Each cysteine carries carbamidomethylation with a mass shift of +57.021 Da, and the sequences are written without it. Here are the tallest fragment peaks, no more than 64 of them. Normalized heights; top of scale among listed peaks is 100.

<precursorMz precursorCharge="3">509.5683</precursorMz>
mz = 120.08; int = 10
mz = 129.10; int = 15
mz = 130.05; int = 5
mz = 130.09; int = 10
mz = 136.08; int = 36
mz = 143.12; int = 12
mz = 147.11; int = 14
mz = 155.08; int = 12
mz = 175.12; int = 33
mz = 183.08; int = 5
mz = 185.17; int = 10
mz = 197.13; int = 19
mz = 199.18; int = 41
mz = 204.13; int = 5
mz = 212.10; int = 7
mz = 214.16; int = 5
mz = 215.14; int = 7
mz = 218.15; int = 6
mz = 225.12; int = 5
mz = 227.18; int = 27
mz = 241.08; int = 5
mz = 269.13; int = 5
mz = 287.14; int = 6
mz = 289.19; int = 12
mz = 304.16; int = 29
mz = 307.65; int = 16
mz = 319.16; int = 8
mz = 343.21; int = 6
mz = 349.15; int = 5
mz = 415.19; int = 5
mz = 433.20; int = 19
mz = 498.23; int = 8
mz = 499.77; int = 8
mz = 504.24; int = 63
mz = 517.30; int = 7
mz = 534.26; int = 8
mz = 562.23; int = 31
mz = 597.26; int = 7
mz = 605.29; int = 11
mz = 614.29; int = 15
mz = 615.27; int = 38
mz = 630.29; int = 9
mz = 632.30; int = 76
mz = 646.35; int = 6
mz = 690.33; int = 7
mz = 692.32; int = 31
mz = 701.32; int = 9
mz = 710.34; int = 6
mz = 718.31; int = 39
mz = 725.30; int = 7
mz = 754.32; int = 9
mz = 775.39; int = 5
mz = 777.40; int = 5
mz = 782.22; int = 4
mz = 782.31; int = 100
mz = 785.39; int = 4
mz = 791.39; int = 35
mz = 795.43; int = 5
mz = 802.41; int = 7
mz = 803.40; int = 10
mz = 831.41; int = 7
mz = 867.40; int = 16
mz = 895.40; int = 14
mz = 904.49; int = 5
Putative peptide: M(ox)REEYGIQAEER
Probability correct: 99%
Could also be: n/a
Mods: oxidation on M1
Calculated mass: 1525.6831 Da
Mass error: -0.0 ppm
Explained intensity: 56%
Protein: Synemin (SYNM, O15061)
Protein positions: 258-269
Observed mass: 1525.683 Da
Peak identities:
782.31,b6
632.30,y5
504.24,y4
718.31,b6-CH4SO
615.27,y5-NH3
136.08,Y immonium
175.12,y1
562.23,b4
304.16,y2
433.20,y3
307.65,y5-H2O++
867.40,a7
614.29,y5-H2O
895.40,b7
754.32,a6
498.23,b4-CH4SO
690.33,y11++
802.41,y7
287.14,y2-NH3
415.19,y3-H2O

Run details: The sample under study is from Homo sapiens. Cleavage enzyme: trypsin. Acquired with HCD fragmentation.